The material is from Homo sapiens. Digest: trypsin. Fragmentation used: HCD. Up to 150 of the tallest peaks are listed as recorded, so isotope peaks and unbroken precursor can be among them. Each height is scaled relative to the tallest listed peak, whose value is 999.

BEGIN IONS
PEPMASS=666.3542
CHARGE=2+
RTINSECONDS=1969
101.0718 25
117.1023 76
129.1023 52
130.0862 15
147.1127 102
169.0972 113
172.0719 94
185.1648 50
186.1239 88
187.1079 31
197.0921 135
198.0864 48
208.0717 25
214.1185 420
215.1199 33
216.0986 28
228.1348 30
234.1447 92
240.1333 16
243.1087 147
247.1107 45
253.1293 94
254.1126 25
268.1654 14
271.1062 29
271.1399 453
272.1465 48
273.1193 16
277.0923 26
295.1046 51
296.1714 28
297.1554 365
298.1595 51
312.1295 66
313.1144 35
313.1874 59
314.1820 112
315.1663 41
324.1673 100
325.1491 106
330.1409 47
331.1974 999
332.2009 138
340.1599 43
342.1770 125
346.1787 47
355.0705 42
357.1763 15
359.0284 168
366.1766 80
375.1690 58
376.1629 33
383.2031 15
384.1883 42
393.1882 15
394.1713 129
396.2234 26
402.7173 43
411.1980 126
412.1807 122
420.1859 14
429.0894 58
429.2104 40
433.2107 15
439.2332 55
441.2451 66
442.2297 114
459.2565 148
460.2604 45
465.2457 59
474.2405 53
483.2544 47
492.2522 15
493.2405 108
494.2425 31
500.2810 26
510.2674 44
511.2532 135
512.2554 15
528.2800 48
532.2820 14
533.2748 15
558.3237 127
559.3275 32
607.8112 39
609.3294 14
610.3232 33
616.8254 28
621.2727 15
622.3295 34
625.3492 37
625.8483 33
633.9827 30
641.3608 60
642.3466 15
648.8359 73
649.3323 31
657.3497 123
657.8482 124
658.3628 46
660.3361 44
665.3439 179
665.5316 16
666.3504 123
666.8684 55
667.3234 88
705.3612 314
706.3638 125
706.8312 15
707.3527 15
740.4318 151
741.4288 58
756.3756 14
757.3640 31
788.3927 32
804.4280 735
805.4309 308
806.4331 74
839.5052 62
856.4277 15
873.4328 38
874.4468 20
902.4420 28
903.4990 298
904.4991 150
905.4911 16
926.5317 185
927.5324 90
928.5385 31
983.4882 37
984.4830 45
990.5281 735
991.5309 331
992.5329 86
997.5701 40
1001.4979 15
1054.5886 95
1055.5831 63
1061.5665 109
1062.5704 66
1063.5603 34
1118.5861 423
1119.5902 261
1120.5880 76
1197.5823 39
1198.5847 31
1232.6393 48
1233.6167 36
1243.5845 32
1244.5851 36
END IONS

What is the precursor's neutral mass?
Applying (m/z − 1.00728) × 2 yields 1330.694 Da.

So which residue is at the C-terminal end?
Lysine [K].

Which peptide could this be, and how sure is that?
VNGASVVM(ox)VQPSK, 99%

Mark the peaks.
y1	147.11
y2	234.14
y3	331.20
y4	459.26
y5	558.32
y6	705.36
y7	804.43
y7 2+	402.72
y8	903.50
y9	990.53
y10	1061.57
y11	1118.59
y12	1232.64
b2	214.12
b3	271.14
b4	342.18
b5	429.21
b6	528.28
y1-H2O	129.10
y1-NH3	130.09
y3-H2O	313.19
y4-H2O	441.25
y4-NH3	442.23
y6-CH4SO	641.36
y7-CH4SO	740.43
y9-CH4SO	926.53
y10-CH4SO	997.57
y11-CH4SO	1054.59
y12-H2O 2+	607.81
b2-NH3	197.09
b3-H2O	253.13
b3-NH3	254.11
b4-H2O	324.17
b4-NH3	325.15
b5-H2O	411.20
b5-NH3	412.18
b6-H2O	510.27
b6-NH3	511.25
b7-H2O	609.33
b7-NH3	610.32
b8-H2O	756.38
b9-NH3	856.43
b10-H2O	983.49
b10-NH3	984.48
a2	186.12
a4	314.18
a6	500.28
parent-H2O 2+	657.35
parent 2+	666.35
int(SV-H2O)	169.10
int(NG)	172.07
int(SV)	187.11
int(GAS-H2O)	198.09
int(GAS)	216.10
int(VQ)	228.13
int(NGA)	243.11
int(VM(ox))	247.11
int(GASV)	315.17
int(NGAS)	330.14
int(VVM(ox))	346.18
int(M(ox)VQ)	375.17
int(SVVM(ox))	433.21
int(VM(ox)VQ)	474.24
Imm-Q	101.07
b2 iso1	215.12
y3 iso1	332.20
y4 iso1	460.26
b6-NH3 iso1	512.26
y5 iso1	559.33
parent-H2O 2+ iso1	657.85
y6 iso1	706.36
y7-CH4SO iso1	741.43
y7 iso1	805.43
y7 iso2	806.43
y8 iso1	904.50
y9-CH4SO iso1	927.53
y9-CH4SO iso2	928.54
y9 iso1	991.53
y9 iso2	992.53
y11-CH4SO iso1	1055.58
y10 iso1	1062.57
y11 iso1	1119.59
y11 iso2	1120.59

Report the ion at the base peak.
Peak at m/z 331.1974, assigned y3: the last 3 residues (PSK), charge 1+.

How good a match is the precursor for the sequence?
The computed m/z is 666.3530; the error is therefore +1.8 ppm.

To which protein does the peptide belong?
Zinc finger protein 687 (ZNF687, Q8N1G0), residues 465 to 477.